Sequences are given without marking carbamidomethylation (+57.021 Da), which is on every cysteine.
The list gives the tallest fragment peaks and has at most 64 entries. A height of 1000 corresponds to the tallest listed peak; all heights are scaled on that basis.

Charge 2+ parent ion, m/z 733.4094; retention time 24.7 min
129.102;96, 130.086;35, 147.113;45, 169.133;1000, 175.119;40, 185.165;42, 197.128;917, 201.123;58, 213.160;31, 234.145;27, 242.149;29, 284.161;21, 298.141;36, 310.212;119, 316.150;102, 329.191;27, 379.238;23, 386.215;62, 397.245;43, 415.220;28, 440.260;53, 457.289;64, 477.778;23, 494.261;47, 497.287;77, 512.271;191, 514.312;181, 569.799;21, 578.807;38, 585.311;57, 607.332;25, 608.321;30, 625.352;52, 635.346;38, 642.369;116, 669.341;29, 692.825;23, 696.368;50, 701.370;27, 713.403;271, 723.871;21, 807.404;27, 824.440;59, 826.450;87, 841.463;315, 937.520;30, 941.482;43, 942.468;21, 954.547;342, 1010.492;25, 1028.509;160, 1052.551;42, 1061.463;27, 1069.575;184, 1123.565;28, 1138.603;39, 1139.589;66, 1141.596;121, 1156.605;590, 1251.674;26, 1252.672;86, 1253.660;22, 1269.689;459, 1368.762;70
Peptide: PVISDIQAQGPGRK (confidence 99%)
PTMs: none
Chemical formula: C63H108N20O20
Calculated mass: 1464.8049 Da
Precursor error: -0.4 ppm
Share of listed intensity explained: 85%
Neutral mass: 1464.804 Da
Peak labels: 129.102 [y1-H2O]; 130.086 [y1-NH3]; 147.113 [y1]; 169.133 [a2]; 185.165 [internal VI-CO]; 197.128 [b2]; 201.123 [internal IS]; 213.160 [internal VI]; 242.149 [internal IQ]; 298.141 [internal ISD-H2O]; 310.212 [b3]; 316.150 [internal ISD]; 379.238 [b4-H2O]; 397.245 [b4]; 415.220 [internal VISD]; 440.260 [y4-NH3]; 457.289 [y4]; 477.778 [y9++]; 494.261 [b5-H2O]; 497.287 [y5-NH3]; 512.271 [b5]; 514.312 [y5]; 569.799 [y11-H2O++]; 578.807 [y11++]; 625.352 [b6]; 635.346 [y12++]; 642.369 [y6]; 713.403 [y7]; 841.463 [y8]; 937.520 [y9-NH3]; 954.547 [y9]; 1052.551 [y10-NH3]; 1069.575 [y10]; 1138.603 [y11-H2O]; 1139.589 [y11-NH3]; 1156.605 [y11]; 1251.674 [y12-H2O]; 1252.672 [y12-NH3]; 1269.689 [y12]; 1368.762 [y13]

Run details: Sample details: run type: standard. Acquired with HCD fragmentation. The sample consists of synthetic peptides.